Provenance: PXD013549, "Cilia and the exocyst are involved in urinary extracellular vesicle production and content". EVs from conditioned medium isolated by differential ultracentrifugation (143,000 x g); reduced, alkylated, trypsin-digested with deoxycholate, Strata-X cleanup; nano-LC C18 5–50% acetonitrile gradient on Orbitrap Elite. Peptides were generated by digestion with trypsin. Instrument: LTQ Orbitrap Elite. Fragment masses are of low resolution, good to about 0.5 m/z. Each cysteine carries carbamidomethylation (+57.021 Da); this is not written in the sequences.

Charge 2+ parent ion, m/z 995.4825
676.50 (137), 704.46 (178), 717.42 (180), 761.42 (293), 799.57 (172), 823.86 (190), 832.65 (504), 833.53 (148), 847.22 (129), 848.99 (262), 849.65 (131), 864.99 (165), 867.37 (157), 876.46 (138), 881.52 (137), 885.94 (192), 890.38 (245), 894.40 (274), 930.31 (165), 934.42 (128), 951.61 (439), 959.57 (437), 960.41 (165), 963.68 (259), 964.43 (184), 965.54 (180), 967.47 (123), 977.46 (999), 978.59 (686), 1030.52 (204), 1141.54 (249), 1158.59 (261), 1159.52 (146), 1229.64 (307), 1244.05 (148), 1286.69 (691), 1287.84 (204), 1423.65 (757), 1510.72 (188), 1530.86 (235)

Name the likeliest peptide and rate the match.
PLDLQHGAQAGANTRPCPS
How sure: almost certain, 99%

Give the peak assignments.
676.50 is a6, 704.46 is b6, 717.42 is y6, 761.42 is b7, 832.65 is b8, 833.53 is b8 M+1, 959.57 is y9, 960.41 is y9 M+1, 1030.52 is y10, 1141.54 is y11-NH3, 1158.59 is y11, 1159.52 is y11 M+1, 1229.64 is y12, 1286.69 is y13, 1287.84 is y13 M+1, 1423.65 is y14, 1530.86 is b15

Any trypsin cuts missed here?
No.

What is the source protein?
Basement membrane-specific heparan sulfate proteoglycan core protein (A0A8C0RWF7), residues 4056 to 4074.

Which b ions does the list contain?
b6, b7, b8 and b15.

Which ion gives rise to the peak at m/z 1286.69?
Peak m/z 1286.69 -> y13: the last 13 residues (GAQAGANTRPCPS), charge 1+.